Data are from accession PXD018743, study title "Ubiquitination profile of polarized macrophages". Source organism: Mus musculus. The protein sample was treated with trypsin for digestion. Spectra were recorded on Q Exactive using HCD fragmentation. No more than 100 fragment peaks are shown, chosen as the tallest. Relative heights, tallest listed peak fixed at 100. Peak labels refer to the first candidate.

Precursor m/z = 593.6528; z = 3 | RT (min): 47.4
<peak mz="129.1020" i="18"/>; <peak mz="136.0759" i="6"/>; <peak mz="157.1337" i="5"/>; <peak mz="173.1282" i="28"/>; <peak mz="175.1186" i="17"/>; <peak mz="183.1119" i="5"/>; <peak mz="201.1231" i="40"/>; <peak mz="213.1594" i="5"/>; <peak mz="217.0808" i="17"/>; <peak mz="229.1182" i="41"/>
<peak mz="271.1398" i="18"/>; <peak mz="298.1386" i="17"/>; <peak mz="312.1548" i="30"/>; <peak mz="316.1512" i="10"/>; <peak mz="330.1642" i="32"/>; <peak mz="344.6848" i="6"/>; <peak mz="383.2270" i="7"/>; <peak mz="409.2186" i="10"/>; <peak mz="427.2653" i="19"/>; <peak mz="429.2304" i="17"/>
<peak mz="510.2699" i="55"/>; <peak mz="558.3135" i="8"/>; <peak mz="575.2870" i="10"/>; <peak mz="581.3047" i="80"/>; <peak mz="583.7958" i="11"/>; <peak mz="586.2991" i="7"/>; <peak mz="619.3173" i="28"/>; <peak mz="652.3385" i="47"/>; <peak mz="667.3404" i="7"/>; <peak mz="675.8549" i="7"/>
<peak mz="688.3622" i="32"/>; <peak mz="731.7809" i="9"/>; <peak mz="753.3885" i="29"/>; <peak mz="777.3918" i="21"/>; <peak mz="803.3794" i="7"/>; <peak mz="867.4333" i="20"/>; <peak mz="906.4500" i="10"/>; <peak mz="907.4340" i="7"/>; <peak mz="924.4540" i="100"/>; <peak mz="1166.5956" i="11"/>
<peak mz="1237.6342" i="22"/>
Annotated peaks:
- 175.1186: y1+ +R
- 409.2186: y3+ +SF
- 510.2699: y4+ +T
- 581.3047: y5+ +A
- 652.3385: y6+ +A
- 753.3885: y7+ +T
- 867.4333: y8+ +N
- 924.4540: y9+ +G
- 1166.5956: y10+ +K(+114.04)
- 583.7958: y10++
- 1237.6342: y11+ +A
- 619.3173: y11++
- 675.8549: y12++ +L
- 229.1182: b2+ +ID
- 330.1642: b3+ +T
- 429.2304: b4+ +V
- 906.4500: y9-H2O+
- 907.4340: y9-NH3+
- 575.2870: y10-NH3++
- 667.3404: y12-NH3++
- 312.1548: b3-H2O+
- 201.1231: a2+
- 213.1594: int(VL)
- 217.0808: int(DT)
- 298.1386: int(DTV-H2O)
- 316.1512: int(DTV)
- 427.2653: int(LAK(+114.04))
Plausible peptides:
1. IDTVLAK(+114.04)GNTAATSFR (99%)
PTMs: a diglycine remnant of ubiquitin on K7
Theoretical neutral mass: 1777.9323 Da
Share of listed intensity explained: 80%
Bond coverage: 13 of 15
Precursor neutral mass: 1777.937 Da
Peptide ends: one end was not made by the enzyme